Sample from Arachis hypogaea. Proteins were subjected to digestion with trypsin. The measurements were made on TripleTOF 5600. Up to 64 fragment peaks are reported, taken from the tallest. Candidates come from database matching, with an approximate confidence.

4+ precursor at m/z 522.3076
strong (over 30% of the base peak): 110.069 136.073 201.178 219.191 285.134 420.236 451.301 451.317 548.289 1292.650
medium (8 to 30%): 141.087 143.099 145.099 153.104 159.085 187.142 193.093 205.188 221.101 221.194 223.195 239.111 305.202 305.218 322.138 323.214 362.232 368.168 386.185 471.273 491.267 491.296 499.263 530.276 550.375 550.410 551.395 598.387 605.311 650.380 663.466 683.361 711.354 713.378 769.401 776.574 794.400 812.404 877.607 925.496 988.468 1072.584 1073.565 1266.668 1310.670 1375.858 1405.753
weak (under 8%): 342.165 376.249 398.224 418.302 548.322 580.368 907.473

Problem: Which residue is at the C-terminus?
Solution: The residue is lysine (K).

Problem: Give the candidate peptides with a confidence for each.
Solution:
1. (+304.21)-N(+0.98)AGYTIFHTLIVK(+304.21), 99%

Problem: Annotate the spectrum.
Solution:
m/z 110.069: imm. H
m/z 136.073: imm. Y
m/z 221.101: internal-HT-H2O
m/z 239.111: internal-HT
m/z 285.134: internal-FH
m/z 322.138: internal-GYT
m/z 420.236: b1
m/z 451.317: y1
m/z 499.263: internal-TIFH
m/z 548.289: b3
m/z 605.311: b8^2
m/z 663.466: y3
m/z 683.361: a4
m/z 711.354: b4
m/z 794.400: b5-H2O
m/z 812.404: b5
m/z 877.607: y5
m/z 907.473: b6-H2O
m/z 925.496: b6
m/z 1292.650: b9-H2O
m/z 1310.670: b9
m/z 1375.858: y9
m/z 1405.753: b10-H2O